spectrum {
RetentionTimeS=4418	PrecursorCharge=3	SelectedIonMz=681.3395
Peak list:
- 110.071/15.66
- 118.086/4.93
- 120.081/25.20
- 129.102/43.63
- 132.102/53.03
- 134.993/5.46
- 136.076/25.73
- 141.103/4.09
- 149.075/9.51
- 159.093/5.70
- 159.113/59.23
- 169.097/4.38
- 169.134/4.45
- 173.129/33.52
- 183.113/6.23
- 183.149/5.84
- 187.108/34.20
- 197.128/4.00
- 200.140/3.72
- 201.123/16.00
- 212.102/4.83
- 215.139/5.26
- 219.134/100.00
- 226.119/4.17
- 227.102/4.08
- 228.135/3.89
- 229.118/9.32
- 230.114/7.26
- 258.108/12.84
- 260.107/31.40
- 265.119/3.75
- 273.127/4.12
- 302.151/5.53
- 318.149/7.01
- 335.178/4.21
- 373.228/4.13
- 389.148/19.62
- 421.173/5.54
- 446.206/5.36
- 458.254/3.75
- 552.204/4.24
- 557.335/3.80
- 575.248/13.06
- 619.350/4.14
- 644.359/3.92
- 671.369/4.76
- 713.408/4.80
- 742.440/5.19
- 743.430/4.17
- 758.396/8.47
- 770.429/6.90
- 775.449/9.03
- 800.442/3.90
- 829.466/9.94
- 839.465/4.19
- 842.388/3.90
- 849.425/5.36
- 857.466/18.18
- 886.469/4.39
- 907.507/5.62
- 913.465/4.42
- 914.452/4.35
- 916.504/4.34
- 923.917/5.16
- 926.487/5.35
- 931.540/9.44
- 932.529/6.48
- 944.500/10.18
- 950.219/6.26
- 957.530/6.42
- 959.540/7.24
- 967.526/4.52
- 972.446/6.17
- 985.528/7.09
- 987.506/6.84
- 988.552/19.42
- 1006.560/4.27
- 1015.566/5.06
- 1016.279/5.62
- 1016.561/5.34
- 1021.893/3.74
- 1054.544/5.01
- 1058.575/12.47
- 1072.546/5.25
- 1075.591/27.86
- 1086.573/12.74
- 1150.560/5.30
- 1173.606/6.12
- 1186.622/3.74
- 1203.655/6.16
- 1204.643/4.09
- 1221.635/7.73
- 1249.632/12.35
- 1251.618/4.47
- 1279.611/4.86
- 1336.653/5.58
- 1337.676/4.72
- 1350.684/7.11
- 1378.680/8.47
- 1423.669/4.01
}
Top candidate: SVMQEYTQSGGVRPFGVSL
How sure: 0.99
Explained intensity: 52%; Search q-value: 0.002; Protein: Proteasome subunit alpha type-2 (PSMA2, P25787); Residues: 116-134; Taxon: Homo sapiens; Neutral mass: 2040.997 Da; Stretches of unproven order: S1-V2, Y6-T7, G11-V12, P14-V17
Marked peaks:
- y2, 219.13
- a2, 159.11
- y1, 132.10
- b2, 187.11
- internal-MQ, 260.11
- y11, 1075.59
- immonium Y, 136.08
- immonium F, 120.08
- internal-MQE, 389.15
- y10, 988.55
- y2-H2O, 201.12
- b5, 575.25
- internal-QE, 258.11
- y11-NH3, 1058.58
- y9, 931.54
- y7, 775.45
- internal-TQ, 230.11
- b3, 318.15
- y12, 1203.66
- internal-QEY, 421.17
- internal-PFG, 302.15
- b4, 446.21
- internal-TQ-H2O, 212.10
- b2-H2O, 169.10
- y6, 619.35
- b13, 1423.67
- internal-YT, 265.12
- internal-RPFG, 458.25
- y12-NH3, 1186.62

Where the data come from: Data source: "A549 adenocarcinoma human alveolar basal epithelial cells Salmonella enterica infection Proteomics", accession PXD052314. The study covers Escherichia coli and Homo sapiens. Sample conditions: strain: A549; material: cells. The spectra come from peptides that were not subjected to protease digestion. For these measurements the instrument was Orbitrap Exploris 480 and fragmentation was done by HCD.